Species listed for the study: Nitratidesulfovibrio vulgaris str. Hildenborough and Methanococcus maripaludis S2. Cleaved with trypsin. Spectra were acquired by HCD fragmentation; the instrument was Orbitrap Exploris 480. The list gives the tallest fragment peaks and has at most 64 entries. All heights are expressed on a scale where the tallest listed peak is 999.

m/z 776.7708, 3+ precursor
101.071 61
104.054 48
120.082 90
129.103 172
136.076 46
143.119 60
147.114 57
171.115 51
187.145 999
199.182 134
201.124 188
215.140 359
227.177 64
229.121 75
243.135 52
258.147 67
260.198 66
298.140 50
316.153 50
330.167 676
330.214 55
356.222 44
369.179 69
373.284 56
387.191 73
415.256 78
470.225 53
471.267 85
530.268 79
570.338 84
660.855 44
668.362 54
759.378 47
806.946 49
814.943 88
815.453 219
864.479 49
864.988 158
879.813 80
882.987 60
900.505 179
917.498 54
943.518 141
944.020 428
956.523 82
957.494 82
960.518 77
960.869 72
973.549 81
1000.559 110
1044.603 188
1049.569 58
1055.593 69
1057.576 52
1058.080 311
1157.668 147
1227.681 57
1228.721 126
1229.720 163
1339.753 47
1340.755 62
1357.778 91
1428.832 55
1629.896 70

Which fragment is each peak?
y1 +K = 147.114; y2 +L = 260.198; y3 +I = 373.284; y3^2+ = 187.145; y8 = 973.549; y9 +A = 1044.603; y10 +I = 1157.668; y11 +A = 1228.721; y15^2+ = 814.943; y16^2+ +V = 864.479; y18^2+ +SA = 943.518; y20^2+ +DI = 1057.576; b2 +TL = 215.140; b3 +D = 330.167; y1-H2O = 129.103; y8-NH3 = 956.523; y10-H2O^2+ = 570.338; y12-NH3 = 1339.753; internal AV-CO = 143.119; internal AV = 171.115; internal IL-CO = 199.182; internal IS = 201.124; internal IL = 227.177; internal LD = 229.121; internal EK = 258.147; internal DIS-H2O = 298.140; internal DIS = 316.153; internal DISA = 387.191; imm Q = 101.071; y11 iso1 = 1229.720; y12-NH3 iso1 = 1340.755

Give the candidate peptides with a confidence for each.
1. TLDISAVSNAQAIADEVEKILK | strong, 90%